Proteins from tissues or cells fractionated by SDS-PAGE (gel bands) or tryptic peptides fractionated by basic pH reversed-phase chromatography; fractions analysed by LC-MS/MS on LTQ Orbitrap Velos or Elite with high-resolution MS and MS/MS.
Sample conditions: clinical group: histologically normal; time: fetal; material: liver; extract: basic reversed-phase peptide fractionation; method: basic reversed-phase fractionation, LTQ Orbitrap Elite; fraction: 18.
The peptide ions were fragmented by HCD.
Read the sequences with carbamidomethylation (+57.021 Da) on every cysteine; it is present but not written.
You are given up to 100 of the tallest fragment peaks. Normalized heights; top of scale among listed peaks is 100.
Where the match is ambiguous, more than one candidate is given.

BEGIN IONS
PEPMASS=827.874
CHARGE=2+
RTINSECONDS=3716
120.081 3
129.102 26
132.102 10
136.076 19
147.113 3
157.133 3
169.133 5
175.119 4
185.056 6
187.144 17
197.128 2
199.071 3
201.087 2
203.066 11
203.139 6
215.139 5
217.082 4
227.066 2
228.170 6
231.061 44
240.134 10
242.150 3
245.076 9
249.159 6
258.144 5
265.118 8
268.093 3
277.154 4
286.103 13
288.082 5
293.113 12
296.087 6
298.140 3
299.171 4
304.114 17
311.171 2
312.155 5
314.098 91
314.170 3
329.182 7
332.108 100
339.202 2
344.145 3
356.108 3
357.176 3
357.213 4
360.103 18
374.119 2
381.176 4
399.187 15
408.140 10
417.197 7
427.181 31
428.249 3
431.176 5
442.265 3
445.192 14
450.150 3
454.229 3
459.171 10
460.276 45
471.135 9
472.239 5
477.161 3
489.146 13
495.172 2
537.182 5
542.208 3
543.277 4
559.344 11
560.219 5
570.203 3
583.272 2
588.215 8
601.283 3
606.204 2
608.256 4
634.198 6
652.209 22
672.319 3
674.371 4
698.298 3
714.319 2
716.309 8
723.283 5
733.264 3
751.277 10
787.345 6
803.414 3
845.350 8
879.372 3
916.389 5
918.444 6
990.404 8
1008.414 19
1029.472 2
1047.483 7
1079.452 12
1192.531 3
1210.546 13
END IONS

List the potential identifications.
{"DDTIYEDEDVKEAI": 0.99}

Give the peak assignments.
y(1) 132.10, y(2) 203.14, y(4) 460.28, y(5) 559.34, y(6) 674.37, y(7) 803.41, y(8) 918.44, y(9) 1047.48, y(10) 1210.55, b(2) 231.06, b(3) 332.11, b(4) 445.19, b(5) 608.26, y(3)-H2O 314.17, y(4)-H2O 442.27, y(9)-H2O 1029.47, y(10)-H2O 1192.53, b(3)-H2O 314.10, b(4)-H2O 427.18, a(2) 203.07, a(3) 304.11, a(4) 417.20, int TI-CO 187.14, int TI-H2O 197.13, int DT-H2O 199.07, int EA 201.09, int TI 215.14, int DT 217.08, int ED-H2O 227.07, int VK 228.17, int KE-H2O 240.13, int ED 245.08, int IY-CO 249.16, int KE 258.14, int YE-CO 265.12, int IY 277.15, int YE 293.11, int KEA-H2O 311.17, int KEA 329.18, int VKE-H2O 339.20, int EDV 344.15, int EDE-H2O 356.11, int VKE 357.21, int DED 360.10, int EDE 374.12, int YED 408.14, int VKEA 428.25, int DEDV 459.17, int EDVK 472.24, int EDED 489.15, int YEDE 537.18, Imm-Y 136.08